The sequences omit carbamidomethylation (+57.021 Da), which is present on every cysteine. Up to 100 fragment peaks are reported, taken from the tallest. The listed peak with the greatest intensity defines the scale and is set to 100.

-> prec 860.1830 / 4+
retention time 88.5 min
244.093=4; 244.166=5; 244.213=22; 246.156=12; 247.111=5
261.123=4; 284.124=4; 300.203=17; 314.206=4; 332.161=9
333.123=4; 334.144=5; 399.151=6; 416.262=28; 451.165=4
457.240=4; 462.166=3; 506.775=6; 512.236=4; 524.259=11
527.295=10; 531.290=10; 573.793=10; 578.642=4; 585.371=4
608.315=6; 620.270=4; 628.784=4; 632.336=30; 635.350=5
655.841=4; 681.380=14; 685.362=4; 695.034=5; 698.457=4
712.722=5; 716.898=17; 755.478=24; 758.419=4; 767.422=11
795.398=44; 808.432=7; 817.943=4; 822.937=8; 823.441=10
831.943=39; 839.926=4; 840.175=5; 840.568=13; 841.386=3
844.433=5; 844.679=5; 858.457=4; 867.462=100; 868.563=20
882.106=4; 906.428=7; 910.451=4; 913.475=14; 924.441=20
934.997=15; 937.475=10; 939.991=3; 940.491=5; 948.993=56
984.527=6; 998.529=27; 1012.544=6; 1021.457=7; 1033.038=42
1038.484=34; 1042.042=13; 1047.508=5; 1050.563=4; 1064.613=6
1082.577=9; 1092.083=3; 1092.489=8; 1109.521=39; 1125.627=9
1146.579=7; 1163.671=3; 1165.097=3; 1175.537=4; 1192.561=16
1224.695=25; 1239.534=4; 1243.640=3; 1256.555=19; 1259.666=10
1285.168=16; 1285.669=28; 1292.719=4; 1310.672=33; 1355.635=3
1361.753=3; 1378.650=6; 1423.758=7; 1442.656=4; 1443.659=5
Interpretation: RAIADTGLDVLVHATEAYVSVM[Oxidation]ANEYTDGLAR
Conf.: firm
Calculated monoisotopic mass: 3436.6933 Da
Explained intensity: 67%
Order not fixed by the main ion series: R1-D5, T6-G7, L8-D9, G29-L30, A31-R32
Peak labels:
244.093 NE internal
246.156 y2
247.111 VM[Oxidation] internal
333.123 M[Oxidation]AN internal
334.144 SVM[Oxidation] internal
416.262 y4
457.240 b9(2+)
462.166 M[Oxidation]ANE internal
506.775 b10(2+)
527.295 b5
531.290 y5
578.642 b17(3+)
620.270 y11-NH3(2+)
628.784 y11(2+)
632.336 y6
681.380 b13(2+)
685.362 b7
695.034 b20(3+)
716.898 b14(2+)
758.419 b15-H2O(2+)
767.422 b15(2+)
795.398 y7
822.937 b16-H2O(2+)
823.441 b16-H2O(2+) isotope
831.943 b16(2+)
858.457 b17-H2O(2+)
867.462 b17(2+)
906.428 y8-H2O
913.475 b9
924.441 y8
939.991 b18-H2O(2+)
940.491 b18-H2O(2+) isotope
948.993 b18(2+)
998.529 b19(2+)
1012.544 b10
1021.457 y9-NH3
1033.038 b20-H2O(2+)
1038.484 y9
1042.042 b20(2+)
1082.577 b21-H2O(2+)
1092.489 y10-NH3
1109.521 y10
1125.627 b11
1146.579 prec(3+)
1165.097 b22(2+)
1192.561 y11-CH4SO
1224.695 b12
1239.534 y11-NH3
1256.555 y11
1355.635 y12
1361.753 b13
1442.656 y13
1443.659 y13 isotope

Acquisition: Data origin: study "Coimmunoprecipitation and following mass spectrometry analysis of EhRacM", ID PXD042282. The sample comes from Entamoeba histolytica HM-1:IMSS. Proteins were proteolysed with trypsin. The peptides were measured on Orbitrap Fusion Lumos.